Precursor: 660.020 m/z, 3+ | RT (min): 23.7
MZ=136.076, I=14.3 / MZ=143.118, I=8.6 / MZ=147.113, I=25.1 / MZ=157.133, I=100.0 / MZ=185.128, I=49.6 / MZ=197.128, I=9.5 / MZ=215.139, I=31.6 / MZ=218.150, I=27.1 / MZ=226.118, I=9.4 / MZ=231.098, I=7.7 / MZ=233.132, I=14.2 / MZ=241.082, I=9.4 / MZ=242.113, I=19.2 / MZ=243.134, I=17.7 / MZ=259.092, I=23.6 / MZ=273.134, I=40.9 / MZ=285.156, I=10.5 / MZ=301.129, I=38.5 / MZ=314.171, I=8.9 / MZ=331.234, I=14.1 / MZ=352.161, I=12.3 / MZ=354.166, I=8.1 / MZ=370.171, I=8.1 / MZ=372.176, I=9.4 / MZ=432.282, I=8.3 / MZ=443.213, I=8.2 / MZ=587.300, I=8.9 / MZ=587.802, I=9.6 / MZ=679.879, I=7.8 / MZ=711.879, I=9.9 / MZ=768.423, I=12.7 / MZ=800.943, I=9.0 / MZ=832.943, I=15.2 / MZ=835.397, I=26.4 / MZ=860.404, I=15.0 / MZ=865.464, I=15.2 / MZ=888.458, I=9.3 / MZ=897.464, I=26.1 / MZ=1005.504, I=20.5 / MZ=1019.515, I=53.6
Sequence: ALEEIEDEKM(ox)KTLTIAK
Confidence in the match: 0.99
PTMs: oxidation on M10
Elemental formula: C85H148N20O31S
Explained intensity: 60%
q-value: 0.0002
From protein: Biotin and thiamin synthesis associated (Cthe_0654, A3DD60)
Location: 429-445
Neutral mass: 1977.038 Da
Stretches of unproven order: A1-L2, E6-L13
Fragment ions:
- 147.113: y1
- 157.133: a2
- 185.128: b2
- 197.128: internal-TL-18
- 215.139: internal-TL
- 218.150: y2
- 231.098: internal-EE-28
- 241.082: internal-EE-18
- 243.134: internal-LE
- 259.092: internal-EE
- 314.171: b3
- 331.234: y3
- 354.166: internal-LEE-18
- 372.176: internal-LEE
- 432.282: y4
- 443.213: b4
- 679.879: y12-64(2+)
- 711.879: y12(2+)
- 768.423: y13(2+)
- 800.943: y14-64(2+)
- 832.943: y14(2+)
- 865.464: y15-64(2+)
- 888.458: y15-18(2+)
- 897.464: y15(2+)

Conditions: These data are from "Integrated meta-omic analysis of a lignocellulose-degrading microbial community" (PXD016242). Sample conditions: organism: SEM1b microbial consortium (Ruminiclostridium thermocellum, Coprothermobacter proteolyticus, Methanothermobacter thermautotrophicus and others); material: cells from culture; medium: spruce cellulose medium; time: 23 h. Digestion: trypsin. Spectra were acquired by HCD fragmentation; the instrument was Q Exactive.